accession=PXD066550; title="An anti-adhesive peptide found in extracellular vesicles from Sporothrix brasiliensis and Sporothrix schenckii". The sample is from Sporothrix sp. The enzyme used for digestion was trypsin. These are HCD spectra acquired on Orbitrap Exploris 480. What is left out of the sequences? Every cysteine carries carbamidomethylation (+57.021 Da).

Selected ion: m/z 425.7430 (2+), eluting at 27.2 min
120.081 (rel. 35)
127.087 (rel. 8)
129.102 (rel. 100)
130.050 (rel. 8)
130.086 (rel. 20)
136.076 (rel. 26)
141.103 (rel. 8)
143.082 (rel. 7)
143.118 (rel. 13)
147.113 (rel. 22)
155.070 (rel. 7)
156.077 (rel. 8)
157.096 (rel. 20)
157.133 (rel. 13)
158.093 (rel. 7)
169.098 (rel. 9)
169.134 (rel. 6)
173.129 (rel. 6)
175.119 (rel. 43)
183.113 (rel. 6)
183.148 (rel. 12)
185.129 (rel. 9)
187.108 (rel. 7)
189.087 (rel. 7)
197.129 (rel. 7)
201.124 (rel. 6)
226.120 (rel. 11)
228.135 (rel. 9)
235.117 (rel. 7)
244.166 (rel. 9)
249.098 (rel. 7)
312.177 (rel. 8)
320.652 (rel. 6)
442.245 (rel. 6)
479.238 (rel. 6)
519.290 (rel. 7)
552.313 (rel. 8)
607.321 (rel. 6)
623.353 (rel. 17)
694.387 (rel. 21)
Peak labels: 147.11 y1 +K | 552.31 y4 +YNK | 623.35 y5 +A | 312.18 y5++ | 694.39 y6 +A | 157.10 b1 +(carb)-L | 228.14 b2 +A | 130.09 y1-NH3 | 129.10 a1 | 143.08 int(AA) | 136.08 Y immonium
Top candidate: (carb)-LAAYNKK
Probability: 85%
Close rivals: none of these (15%)
Molecular formula: C38H63N11O11
Calculated monoisotopic mass: 849.4709 Da
Precursor error: +0.7 ppm
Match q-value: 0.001
Measured neutral mass: 849.471 Da
Order not fixed by the main ion series: Y4-K6